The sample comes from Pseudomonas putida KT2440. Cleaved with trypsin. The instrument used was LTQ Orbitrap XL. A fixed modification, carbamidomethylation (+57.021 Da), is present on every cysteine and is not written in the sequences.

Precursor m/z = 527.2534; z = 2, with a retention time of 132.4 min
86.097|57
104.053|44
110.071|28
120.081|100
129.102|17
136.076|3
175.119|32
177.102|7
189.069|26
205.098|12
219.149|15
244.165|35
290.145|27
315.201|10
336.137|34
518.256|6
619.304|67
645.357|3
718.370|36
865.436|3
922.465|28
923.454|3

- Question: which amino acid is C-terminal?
  That is arginine (R).

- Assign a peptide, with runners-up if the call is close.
  MGFVTLDDR
Reliability: secure, 99%

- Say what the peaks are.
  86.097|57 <imm. L/I>
104.053|44 <imm. M>
110.071|28 <unassigned>
120.081|100 <imm. F>
129.102|17 <unassigned>
136.076|3 <unassigned>
175.119|32 <y1>
177.102|7 <internal-GF-CO>
189.069|26 <b2>
205.098|12 <internal-GF>
219.149|15 <unassigned>
244.165|35 <unassigned>
290.145|27 <y2>
315.201|10 <unassigned>
336.137|34 <b3>
518.256|6 <y4>
619.304|67 <y5>
645.357|3 <unassigned>
718.370|36 <y6>
865.436|3 <y7>
922.465|28 <y8>
923.454|3 <unassigned>

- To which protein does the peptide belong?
  DNA polymerase III subunit alpha (dnaEA, Q88MG5), residues 1029 to 1037.

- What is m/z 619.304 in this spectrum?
  m/z 619.304 = y5; the last 5 residues (TLDDR), charge 1+.